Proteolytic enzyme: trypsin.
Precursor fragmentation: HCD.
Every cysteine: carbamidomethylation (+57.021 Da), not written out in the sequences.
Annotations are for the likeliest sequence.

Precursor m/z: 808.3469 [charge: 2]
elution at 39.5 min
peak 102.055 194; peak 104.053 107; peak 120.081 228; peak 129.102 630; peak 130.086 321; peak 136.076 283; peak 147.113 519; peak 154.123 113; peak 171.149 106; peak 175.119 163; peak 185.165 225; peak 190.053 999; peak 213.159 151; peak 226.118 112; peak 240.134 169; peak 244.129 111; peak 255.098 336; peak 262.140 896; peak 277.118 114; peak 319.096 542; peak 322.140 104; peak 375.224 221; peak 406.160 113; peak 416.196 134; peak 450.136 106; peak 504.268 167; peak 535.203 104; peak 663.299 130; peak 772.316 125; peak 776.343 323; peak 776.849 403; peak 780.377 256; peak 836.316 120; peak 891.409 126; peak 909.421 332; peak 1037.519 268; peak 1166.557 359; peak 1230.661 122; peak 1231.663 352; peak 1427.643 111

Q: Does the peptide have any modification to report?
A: Yes. To be listed: acetylation on the N-terminus and oxidation on M1.

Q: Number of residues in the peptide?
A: It has 12 residues.

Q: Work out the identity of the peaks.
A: 147.113 (y1), 262.140 (y2), 375.224 (y3), 504.268 (y4), 780.377 (y6), 909.421 (y7), 1037.519 (y8), 1166.557 (y9), 190.053 (b1), 319.096 (b2), 450.136 (b3), 836.316 (b6), 129.102 (y1-18), 130.086 (y1-17), 244.129 (y2-18), 891.409 (y7-18), 255.098 (b2-64), 772.316 (b6-64), 776.343 (precursor-64^2), 277.118 (internal EF), 406.160 (internal EFE), 535.203 (internal EFEE), 102.055 (imm(E)), 104.053 (imm(M)), 120.081 (imm(F)), 776.849 (precursor-64^2 isotope)

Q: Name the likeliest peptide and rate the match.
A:
1) [Acetyl]-M[Oxidation]EMEKEFEEIDK: 0.99

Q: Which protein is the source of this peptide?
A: Tyrosine-protein phosphatase non-receptor type 1 (Ptpn1, P35821), residues 1 to 12.

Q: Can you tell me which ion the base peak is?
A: For m/z 190.053, the assignment is b1: the first residue (M), charge 1+.